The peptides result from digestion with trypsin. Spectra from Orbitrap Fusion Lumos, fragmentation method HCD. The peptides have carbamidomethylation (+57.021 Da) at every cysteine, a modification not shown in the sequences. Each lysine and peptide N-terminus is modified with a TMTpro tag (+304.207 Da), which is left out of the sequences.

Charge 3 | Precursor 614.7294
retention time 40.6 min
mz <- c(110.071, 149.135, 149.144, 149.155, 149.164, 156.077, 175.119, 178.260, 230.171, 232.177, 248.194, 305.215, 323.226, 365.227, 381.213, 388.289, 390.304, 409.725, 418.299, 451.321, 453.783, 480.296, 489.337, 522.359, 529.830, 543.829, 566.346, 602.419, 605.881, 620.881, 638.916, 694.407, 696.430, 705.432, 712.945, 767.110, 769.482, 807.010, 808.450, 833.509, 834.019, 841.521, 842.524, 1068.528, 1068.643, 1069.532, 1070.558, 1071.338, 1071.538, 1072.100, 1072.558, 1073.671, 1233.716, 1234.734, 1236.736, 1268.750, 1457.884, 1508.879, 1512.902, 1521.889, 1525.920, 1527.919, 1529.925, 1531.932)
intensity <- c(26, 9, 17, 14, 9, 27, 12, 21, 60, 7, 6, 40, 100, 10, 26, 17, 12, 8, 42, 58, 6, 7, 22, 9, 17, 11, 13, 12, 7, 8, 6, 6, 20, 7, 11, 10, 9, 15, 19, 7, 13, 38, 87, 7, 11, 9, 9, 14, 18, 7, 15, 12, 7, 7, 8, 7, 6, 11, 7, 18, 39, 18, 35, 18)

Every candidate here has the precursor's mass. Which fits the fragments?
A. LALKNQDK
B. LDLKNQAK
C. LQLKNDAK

Result: A, LALKNQDK. Number of matched b and y ions: 11 for A, 5 for B and 5 for C.

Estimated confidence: very strong, 99%
Assignments:
y_1: 451.321
b_1: 418.299
whole tag: 305.215
b_2: 489.337
b_7(2+): 696.430
y_4: 808.450
y_2: 566.346
a_1: 390.304
b_3: 602.419
y_7(2+): 712.945
y_5(2+): 620.881
b_6(2+): 638.916
y_3: 694.407